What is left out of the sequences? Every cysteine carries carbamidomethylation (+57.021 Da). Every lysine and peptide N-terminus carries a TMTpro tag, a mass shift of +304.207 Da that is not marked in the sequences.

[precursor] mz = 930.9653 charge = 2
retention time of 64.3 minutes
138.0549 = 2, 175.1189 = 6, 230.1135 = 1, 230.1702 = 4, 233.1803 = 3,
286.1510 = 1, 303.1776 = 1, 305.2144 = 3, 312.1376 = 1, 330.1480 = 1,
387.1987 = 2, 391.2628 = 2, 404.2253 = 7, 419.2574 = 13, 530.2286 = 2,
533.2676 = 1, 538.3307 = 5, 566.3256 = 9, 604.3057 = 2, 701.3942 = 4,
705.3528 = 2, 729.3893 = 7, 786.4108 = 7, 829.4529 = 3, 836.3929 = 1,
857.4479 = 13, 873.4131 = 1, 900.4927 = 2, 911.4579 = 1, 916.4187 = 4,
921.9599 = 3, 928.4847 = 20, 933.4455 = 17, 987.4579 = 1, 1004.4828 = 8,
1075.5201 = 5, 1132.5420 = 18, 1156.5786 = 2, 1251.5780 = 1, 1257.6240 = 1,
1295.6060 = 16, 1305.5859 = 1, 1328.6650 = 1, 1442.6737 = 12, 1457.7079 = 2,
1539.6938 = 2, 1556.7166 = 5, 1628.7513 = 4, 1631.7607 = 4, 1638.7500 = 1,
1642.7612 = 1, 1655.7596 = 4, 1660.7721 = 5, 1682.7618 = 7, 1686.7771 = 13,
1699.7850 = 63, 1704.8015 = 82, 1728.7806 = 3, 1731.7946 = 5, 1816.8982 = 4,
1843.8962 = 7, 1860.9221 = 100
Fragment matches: y1 +R at 175.1189 | y2 +Q at 303.1776 | y3 +T at 404.2253 | y4 +E at 533.2676 | y5 +A at 604.3057 | y6 +T at 705.3528 | y7 +M at 836.3929 | y8 +P at 933.4455 | y9 +A at 1004.4828 | y10 +A at 1075.5201 | y11 +G at 1132.5420 | y12 +Y at 1295.6060 | y13 +F at 1442.6737 | b1 +N at 419.2574 | b2 +F at 566.3256 | b3 +Y at 729.3893 | b4 +G at 786.4108 | b5 +A at 857.4479 | b6 +A at 928.4847 | b8 +PM at 1156.5786 | b9 +T at 1257.6240 | b10 +A at 1328.6650 | b11 +E at 1457.7079 | y2-NH3 at 286.1510 | y3-NH3 at 387.1987 | y8-NH3 at 916.4187 | y9-NH3 at 987.4579 | b6-NH3 at 911.4579 | a1 at 391.2628 | a2 at 538.3307 | a3 at 701.3942 | a5 at 829.4529 | a6 at 900.4927 | p-H2O^2 at 921.9599 | p at 1860.9221 | int(PMT-H2O) at 312.1376 | int(PMT) at 330.1480 | int(PMTAE) at 530.2286 | intact tag at 305.2144
Plausible peptides:
* NFYGAAPMTAETQR, 99%
Mods: only the fixed ones
Theoretical neutral mass: 1859.9161 Da
Bond coverage: 13 of 13
Protein match: Long-chain-fatty-acid--CoA ligase ACSBG1 (Acsbg1, Q924N5)
Species: Rattus norvegicus
Stretches of unproven order: none

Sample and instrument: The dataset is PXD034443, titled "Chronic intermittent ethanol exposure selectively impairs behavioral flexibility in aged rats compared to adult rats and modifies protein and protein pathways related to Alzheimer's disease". The sample material stems from Rattus norvegicus. Experimental condition: material: hippocampus; time: young adult (8 weeks old at start); tmt mix: ethanol gavage and water gavage rats; fraction: 3. Proteolytic enzyme: trypsin. Instrument of acquisition: Q Exactive HF.